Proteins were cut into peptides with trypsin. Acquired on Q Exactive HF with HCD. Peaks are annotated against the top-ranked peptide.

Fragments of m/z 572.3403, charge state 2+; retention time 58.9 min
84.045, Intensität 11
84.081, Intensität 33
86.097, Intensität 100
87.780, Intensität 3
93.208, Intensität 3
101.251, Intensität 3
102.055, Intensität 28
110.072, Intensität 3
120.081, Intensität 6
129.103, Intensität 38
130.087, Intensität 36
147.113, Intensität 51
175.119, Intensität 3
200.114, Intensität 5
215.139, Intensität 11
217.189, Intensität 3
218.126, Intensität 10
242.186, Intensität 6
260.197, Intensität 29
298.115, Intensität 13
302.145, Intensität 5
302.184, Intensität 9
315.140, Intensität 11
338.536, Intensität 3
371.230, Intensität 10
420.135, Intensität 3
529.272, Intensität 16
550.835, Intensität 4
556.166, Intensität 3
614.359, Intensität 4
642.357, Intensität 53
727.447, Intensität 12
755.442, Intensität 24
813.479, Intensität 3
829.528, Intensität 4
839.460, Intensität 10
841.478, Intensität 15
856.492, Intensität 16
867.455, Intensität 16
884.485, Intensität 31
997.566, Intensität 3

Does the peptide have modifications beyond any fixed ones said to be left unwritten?
Yes. What should be reported: carbamylation on the N-terminus.

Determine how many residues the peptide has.
Peptide length = 9 residues.

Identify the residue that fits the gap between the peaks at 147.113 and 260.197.
Difference 113.084, in line with leucine or isoleucine (L/I) (residue mass 113.084).

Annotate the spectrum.
84.045 [immonium E-18], 84.081 [immonium K-17], 86.097 [immonium L/I], 102.055 [immonium E], 129.103 [y1-18], 130.087 [y1-17], 147.113 [y1], 200.114 [b1], 215.139 [int TL], 242.186 [y2-18], 260.197 [y2], 298.115 [b2-17], 315.140 [b2], 371.230 [y3-18], 529.272 [b4], 614.359 [a5], 642.357 [b5], 727.447 [a6], 755.442 [b6], 856.492 [a7], 867.455 [b7-17], 884.485 [b7], 997.566 [b8]

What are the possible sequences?
[Carbamyl]-RDTLLLELK (confidence 85%)

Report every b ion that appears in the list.
b1, b2, b4, b5, b6, b7 and b8.

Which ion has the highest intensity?
At m/z 86.097 the ion is immonium L/I, which denotes the immonium ion of leucine or isoleucine.

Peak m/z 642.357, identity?
Identity of m/z 642.357: b5 - the first 5 residues (RDTLL), charge 1+.